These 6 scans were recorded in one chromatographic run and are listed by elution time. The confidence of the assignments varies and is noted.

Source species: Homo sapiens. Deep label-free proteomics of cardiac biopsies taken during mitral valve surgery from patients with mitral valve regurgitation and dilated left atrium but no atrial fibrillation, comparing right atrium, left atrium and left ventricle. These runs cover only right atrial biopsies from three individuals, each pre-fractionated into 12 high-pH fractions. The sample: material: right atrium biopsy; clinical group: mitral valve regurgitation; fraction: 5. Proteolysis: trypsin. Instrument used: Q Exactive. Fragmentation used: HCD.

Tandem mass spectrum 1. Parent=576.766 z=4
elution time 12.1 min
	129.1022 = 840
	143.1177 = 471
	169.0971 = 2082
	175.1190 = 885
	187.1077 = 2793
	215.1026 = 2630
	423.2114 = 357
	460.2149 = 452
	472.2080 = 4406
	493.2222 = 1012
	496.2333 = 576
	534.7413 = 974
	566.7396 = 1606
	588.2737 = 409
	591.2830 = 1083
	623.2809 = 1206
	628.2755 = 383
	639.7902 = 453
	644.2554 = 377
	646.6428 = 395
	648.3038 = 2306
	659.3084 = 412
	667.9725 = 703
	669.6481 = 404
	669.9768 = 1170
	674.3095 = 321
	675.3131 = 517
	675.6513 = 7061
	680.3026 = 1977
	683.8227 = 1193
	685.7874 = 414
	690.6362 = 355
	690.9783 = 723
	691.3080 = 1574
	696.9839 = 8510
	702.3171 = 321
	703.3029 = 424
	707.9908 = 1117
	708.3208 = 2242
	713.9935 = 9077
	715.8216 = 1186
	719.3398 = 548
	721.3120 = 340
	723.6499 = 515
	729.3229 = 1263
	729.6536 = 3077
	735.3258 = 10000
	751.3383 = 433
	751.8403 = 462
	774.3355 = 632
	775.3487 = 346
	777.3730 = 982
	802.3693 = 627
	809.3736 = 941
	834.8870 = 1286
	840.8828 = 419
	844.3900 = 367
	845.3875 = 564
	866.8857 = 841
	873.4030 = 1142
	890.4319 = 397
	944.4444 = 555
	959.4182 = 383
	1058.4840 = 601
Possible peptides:
1. VDSTRDQAANLM[Oxidation]ANRGDHC[Carbamidomethyl]R selected as M+1 (0.99)
Calculated monoisotopic mass: 2302.0291 Da | Bond coverage: 13 of 19
Peaks accounted for:
ion	m/z
y1	175.12
a2	187.11
b2	215.10
internal-DSTR	460.21
y3	472.21
y8²⁺	493.22
y9-CH4SO²⁺	534.74
y9²⁺	566.74
y10-CH4SO²⁺	591.28
y10²⁺	623.28
y5	644.26
y11-CH4SO²⁺	648.30
y17³⁺	667.97
b6	674.31
b6 13C	675.31
y11²⁺	680.30
y12-CH4SO²⁺	683.82
y18³⁺	696.98
y12²⁺	715.82
y13-CH4SO²⁺	719.34
y19³⁺	735.33
y13²⁺	751.34
y13²⁺ 13C	751.84
b7	802.37
b8	873.40
b9	944.44
b10	1058.48

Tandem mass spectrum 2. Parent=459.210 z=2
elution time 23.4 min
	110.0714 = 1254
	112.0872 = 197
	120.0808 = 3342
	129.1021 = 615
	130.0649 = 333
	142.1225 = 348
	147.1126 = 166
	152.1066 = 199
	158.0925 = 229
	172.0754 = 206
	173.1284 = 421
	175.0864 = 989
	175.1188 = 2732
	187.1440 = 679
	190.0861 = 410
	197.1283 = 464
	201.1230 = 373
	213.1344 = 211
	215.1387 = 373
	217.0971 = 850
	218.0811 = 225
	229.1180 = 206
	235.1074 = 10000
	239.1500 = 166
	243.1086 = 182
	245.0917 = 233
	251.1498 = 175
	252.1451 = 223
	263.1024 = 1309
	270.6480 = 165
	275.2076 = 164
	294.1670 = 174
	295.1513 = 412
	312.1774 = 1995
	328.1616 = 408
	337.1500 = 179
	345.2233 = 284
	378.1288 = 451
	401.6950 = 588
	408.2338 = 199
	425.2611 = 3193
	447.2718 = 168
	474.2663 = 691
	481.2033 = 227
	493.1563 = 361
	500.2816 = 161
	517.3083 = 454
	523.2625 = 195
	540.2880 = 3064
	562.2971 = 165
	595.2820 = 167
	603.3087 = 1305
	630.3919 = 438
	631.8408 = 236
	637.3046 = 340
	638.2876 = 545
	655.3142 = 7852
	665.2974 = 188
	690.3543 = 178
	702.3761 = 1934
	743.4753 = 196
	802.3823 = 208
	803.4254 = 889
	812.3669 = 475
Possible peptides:
1. DFDDIHR (0.99)
Calculated monoisotopic mass: 916.4039 Da | Bond coverage: 6 of 6
Peaks accounted for:
ion	m/z
H immonium	110.07
R-NH3 immonium	112.09
F immonium	120.08
y1-NH3	158.09
y1	175.12
internal-DI-CO	201.12
internal-DI	229.12
a2	235.11
b2-H2O	245.09
internal-IH	251.15
b2	263.10
y4²⁺	270.65
y2-H2O	294.17
y2-NH3	295.15
y2	312.18
y5²⁺	328.16
b3	378.13
y6²⁺	401.70
y3-NH3	408.23
y3	425.26
internal-DDIH	481.20
b4	493.16
y4-NH3	523.26
y4	540.29
y5-H2O	637.30
y5-NH3	638.29
y5	655.31
y6	802.38

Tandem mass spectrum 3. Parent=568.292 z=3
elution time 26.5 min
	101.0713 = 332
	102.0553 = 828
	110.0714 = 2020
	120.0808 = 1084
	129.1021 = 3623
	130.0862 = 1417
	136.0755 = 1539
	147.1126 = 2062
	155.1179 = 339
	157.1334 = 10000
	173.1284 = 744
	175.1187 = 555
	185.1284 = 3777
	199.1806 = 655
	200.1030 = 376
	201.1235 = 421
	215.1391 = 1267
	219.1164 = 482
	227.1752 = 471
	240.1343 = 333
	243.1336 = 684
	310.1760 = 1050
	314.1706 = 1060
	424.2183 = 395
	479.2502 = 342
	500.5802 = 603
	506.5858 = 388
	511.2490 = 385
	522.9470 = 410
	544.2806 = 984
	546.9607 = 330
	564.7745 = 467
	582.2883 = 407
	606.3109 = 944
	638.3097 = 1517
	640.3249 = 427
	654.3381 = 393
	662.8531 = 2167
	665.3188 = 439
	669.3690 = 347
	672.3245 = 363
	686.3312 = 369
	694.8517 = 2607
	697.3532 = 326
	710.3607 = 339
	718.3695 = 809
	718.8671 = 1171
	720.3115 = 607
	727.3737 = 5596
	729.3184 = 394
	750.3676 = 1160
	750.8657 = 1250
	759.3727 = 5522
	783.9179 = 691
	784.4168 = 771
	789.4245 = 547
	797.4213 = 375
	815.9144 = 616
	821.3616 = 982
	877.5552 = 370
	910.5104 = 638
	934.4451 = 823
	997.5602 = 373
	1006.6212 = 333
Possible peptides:
1. ALELFRKDM[Oxidation]ASNYK selected as M+1 (0.99)
Calculated monoisotopic mass: 1700.8556 Da | Bond coverage: 11 of 13
Peaks accounted for:
ion	m/z
E immonium	102.06
F immonium	120.08
y1-H2O	129.10
y1-NH3	130.09
Y immonium	136.08
y1	147.11
a2	157.13
b2	185.13
internal-LE-CO	215.14
internal-LE	243.13
y2	310.18
b3	314.17
y3	424.22
y12³⁺	506.59
y4	511.25
y13³⁺	544.28
y9²⁺	564.77
y5	582.29
y10-CH4SO²⁺	606.31
y10²⁺	638.31
y11-CH4SO²⁺	662.85
y11²⁺	694.85
y12-CH4SO²⁺	727.37
y6	729.32
y12-H2O²⁺	750.37
y12-NH3²⁺	750.87
y12²⁺	759.37
y13-CH4SO²⁺	783.92
y13-CH4SO²⁺ 13C	784.42
y13²⁺	815.91

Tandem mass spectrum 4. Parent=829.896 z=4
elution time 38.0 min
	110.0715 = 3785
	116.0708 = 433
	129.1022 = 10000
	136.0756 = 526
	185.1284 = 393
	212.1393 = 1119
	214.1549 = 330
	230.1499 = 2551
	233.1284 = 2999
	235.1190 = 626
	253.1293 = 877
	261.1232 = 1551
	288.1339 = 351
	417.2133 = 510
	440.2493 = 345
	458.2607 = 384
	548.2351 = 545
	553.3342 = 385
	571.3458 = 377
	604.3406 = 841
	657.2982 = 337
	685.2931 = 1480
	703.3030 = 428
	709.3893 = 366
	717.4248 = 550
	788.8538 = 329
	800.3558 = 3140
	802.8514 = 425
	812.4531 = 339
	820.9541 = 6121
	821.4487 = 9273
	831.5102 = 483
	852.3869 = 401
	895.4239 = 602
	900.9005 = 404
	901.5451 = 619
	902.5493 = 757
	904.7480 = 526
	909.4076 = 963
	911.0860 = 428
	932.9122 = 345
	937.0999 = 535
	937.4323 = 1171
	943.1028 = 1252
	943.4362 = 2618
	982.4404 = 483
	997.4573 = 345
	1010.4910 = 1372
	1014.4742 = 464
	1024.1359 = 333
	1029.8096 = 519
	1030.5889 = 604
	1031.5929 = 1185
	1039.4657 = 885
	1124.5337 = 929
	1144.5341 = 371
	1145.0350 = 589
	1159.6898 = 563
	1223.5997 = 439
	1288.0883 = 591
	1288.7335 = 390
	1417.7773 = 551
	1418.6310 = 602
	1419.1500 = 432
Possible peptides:
1. TKPYPW[Trp->Kynurenin]GDGNHTLFHNSHVNPLPTGYEHP (0.30)
2. something unlisted (0.70)
Peaks accounted for:
ion	m/z
H immonium	110.07
y1	116.07
Y immonium	136.08
b2-H2O	212.14
b2	230.15
y2-H2O	235.12
y2	253.13
internal-PTGYE	548.24
y6-H2O	685.29
y6	703.30
y7	800.36
y8-H2O	895.42
y25³⁺	943.10
y25³⁺ 13C	943.44
y26³⁺	997.46
y9	1010.49
y27³⁺	1029.81
y10	1124.53
b20-H2O²⁺	1145.04
y11	1223.60

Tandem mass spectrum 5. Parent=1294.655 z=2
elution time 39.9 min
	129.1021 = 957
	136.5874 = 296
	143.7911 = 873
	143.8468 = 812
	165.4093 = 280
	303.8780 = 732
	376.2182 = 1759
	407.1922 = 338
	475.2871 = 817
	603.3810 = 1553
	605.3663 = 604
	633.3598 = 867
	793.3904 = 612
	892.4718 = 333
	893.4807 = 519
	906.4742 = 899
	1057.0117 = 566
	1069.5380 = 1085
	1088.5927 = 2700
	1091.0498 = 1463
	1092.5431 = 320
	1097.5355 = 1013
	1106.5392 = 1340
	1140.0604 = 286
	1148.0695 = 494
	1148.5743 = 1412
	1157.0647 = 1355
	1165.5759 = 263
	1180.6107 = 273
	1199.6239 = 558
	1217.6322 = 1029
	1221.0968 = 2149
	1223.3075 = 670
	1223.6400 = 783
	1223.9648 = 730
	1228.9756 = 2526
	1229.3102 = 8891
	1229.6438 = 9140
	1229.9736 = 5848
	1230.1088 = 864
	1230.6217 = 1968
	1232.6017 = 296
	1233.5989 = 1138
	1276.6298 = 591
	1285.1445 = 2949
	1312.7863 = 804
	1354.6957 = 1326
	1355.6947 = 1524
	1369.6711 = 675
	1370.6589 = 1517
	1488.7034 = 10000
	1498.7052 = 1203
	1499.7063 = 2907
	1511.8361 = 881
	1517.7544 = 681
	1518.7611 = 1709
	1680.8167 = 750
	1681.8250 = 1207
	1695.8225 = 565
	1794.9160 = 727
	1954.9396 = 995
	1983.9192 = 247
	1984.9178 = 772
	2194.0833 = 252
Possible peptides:
1. KYDLLC[Carbamidomethyl]LYYHEPVSSDKVTQK selected as M+2 (0.99)
Calculated monoisotopic mass: 2585.2836 Da | Bond coverage: 13 of 20
Peaks accounted for:
ion	m/z
y1-H2O	129.10
y3	376.22
b3	407.19
y4	475.29
y5	603.38
a5	605.37
b5	633.36
b6	793.39
y8	892.47
y8 13C	893.48
b7	906.47
b8	1069.54
y10	1088.59
b18-NH3²⁺	1097.54
y19²⁺	1148.07
y19²⁺ 13C	1148.57
y11-H2O	1199.62
y11	1217.63
y20-NH3²⁺	1221.10
b9	1232.60
b9 13C	1233.60
precursor-NH3²⁺	1285.14
y12	1354.70
y12 13C	1355.69
b10	1369.67
b11	1498.71
b11 13C	1499.71
y13	1517.75
y13 13C	1518.76
y14	1680.82
y14 13C	1681.83
b16	1983.92
b16 13C	1984.92

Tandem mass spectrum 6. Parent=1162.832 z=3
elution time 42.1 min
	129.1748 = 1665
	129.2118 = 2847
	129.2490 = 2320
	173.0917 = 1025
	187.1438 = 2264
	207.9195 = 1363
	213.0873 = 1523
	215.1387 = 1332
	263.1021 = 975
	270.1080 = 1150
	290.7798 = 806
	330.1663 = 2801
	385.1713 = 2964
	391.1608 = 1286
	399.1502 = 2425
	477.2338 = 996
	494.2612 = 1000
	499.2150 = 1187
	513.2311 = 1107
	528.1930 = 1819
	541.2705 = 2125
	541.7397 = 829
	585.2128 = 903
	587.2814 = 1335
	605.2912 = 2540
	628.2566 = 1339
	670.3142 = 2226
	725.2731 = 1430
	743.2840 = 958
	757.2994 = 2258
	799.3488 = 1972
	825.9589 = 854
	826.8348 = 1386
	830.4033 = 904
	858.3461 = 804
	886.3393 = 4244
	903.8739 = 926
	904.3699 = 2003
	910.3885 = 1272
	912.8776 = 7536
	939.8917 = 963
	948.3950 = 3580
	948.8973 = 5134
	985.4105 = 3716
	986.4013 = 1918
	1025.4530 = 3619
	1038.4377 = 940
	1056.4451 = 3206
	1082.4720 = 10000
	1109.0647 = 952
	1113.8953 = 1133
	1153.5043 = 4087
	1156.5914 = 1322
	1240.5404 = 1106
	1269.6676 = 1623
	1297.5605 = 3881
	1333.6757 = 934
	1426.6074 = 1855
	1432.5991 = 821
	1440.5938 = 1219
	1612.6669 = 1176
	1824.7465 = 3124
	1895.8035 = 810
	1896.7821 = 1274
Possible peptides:
1. TIDFQPGASGEEEEVAPDGEEGSAGPEEERPDGP selected as M+2 (0.99)
Calculated monoisotopic mass: 3483.4710 Da | Bond coverage: 19 of 33
Peaks accounted for:
ion	m/z
y2	173.09
a2	187.14
internal-PD	213.09
b2	215.14
internal-DF	263.10
y3-H2O	270.11
b3	330.17
y4	385.17
internal-DFQ	391.16
internal-PDGE	399.15
b4	477.23
internal-PGASGE	499.22
y9²⁺	513.23
internal-PDGEE	528.19
y5	541.27
y10²⁺	541.74
internal-PDGEEG	585.21
b5-H2O	587.28
b5	605.29
y6	670.31
y7	799.35
b8	830.40
y18-H2O²⁺	903.87
y18-NH3²⁺	904.37
y8-H2O	910.39
y18²⁺	912.88
y19²⁺	948.40
y19²⁺ 13C	948.90
y9	1025.45
y10	1082.47
y11	1153.50
y12	1240.54
y13	1297.56
y14	1426.61
y29²⁺	1440.59
y16	1612.67
y18	1824.75